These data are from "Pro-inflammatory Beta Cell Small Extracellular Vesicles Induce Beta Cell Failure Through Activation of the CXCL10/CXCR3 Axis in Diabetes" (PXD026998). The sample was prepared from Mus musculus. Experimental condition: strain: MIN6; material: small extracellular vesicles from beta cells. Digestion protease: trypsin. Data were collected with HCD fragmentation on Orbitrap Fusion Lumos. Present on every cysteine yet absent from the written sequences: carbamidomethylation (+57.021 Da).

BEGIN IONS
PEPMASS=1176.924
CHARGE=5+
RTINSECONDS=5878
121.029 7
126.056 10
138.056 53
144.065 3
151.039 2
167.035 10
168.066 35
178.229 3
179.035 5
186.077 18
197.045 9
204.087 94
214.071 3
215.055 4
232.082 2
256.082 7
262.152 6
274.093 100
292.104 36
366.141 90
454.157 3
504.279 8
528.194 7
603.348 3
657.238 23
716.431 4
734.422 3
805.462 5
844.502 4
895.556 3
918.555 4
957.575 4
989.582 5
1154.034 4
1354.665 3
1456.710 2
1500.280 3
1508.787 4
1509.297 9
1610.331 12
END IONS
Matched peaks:
262.152	y2
504.279	y4
603.348	y5
716.431	y6
844.502	y7
957.575	y8
734.422	b7
805.462	b8
918.555	b9
989.582	b10
138.056	HexNAc fragment oxonium
144.065	HexNAc fragment oxonium
168.066	HexNAc-2H2O oxonium
186.077	HexNAc-H2O oxonium
204.087	HexNAc oxonium
366.141	HexHexNAc oxonium
528.194	Hex2HexNAc oxonium
1508.787	Y0 2+
1610.331	Y1 2+
1509.297	Y0 2+ isotope
Rank 1: VVHAVEVALATFNAESNGSYLQLVEISR with an N-glycan of about 2864 Da, composition not settled - high